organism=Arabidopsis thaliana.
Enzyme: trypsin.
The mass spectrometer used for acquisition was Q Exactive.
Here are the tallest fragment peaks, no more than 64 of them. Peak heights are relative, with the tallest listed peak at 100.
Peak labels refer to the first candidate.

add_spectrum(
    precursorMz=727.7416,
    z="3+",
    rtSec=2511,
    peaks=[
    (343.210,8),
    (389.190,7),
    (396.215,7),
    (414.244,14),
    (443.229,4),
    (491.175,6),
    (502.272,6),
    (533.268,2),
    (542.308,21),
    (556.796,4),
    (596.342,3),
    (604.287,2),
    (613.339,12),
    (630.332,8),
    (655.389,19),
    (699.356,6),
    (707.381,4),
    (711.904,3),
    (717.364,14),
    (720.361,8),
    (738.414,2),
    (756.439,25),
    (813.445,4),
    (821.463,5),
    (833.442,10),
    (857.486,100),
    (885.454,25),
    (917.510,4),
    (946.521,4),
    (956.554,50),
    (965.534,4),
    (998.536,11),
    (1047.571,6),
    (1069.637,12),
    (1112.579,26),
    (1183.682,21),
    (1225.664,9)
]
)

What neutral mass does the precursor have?
2180.203 Da, i.e. (m/z − 1.00728) × 3.

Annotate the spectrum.
y3: 343.210
y4: 414.244
y5: 542.308
y6: 655.389
y7: 756.439
y8: 857.486
y9: 956.554
y10: 1069.637
y11: 1183.682
b4: 389.190
b5: 502.272
b6: 630.332
b7: 717.364
b9: 885.454
b10: 998.536
b11: 1112.579
b12: 1225.664
b7-H2O: 699.356

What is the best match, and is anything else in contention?
- M[Oxidation]LGALQSPAINLVTTLQAPAR | very high, 99%

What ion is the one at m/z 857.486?
Peak m/z 857.486 -> y8: the last 8 residues (TTLQAPAR), charge 1+.

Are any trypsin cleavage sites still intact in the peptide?
No missed cleavages.

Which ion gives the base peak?
The signal at m/z 857.486 corresponds to y8, namely the last 8 residues (TTLQAPAR), charge 1+.